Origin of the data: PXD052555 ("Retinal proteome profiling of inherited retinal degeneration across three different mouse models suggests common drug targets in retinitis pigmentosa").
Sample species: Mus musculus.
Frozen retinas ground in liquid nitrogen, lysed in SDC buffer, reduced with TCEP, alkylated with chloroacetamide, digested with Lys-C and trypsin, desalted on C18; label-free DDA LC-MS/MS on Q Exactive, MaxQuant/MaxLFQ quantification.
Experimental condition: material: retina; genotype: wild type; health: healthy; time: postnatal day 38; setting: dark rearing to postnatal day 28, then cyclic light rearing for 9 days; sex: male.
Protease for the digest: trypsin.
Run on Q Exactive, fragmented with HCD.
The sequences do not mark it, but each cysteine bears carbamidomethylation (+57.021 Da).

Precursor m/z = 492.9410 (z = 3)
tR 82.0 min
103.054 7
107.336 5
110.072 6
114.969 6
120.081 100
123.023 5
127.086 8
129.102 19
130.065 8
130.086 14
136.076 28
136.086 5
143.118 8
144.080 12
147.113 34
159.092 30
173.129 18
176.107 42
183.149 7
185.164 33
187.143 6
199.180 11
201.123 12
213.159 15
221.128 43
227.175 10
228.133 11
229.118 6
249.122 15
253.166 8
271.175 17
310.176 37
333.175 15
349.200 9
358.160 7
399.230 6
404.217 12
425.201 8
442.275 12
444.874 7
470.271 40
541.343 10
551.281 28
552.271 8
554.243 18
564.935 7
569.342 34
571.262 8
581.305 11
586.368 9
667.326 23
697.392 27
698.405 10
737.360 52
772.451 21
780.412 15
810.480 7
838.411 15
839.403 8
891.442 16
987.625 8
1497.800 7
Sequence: LREAVQLLEDYK
Est. probability: 0.99
PTMs: none | Molecular formula: C66H109N17O21 | Monoisotopic mass: 1475.7984 Da | Intensity explained: 36% | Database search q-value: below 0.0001 | Source protein: Sideroflexin-5 (Sfxn5, Q925N0) | Location: 62-73 | Protein's organism: Mus musculus
Assigned peaks: 470.27 (b4+), 310.18 (y2+), 569.34 (b5+), 147.11 (y1+), 136.08 (imm. Y), 697.39 (b6+), 667.33 (y5+), 129.10 (y1-H2O+), 554.24 (y4+), 891.44 (y7-NH3+), 780.41 (y6+), 130.09 (y1-NH3+), 442.28 (a4+), 541.34 (a5+), 349.20 (b6++), 425.20 (y3+), 253.17 (b2-NH3+), 127.09 (b2-NH3++), 358.16 (internal-LED), 810.48 (b7+), 399.23 (b3+)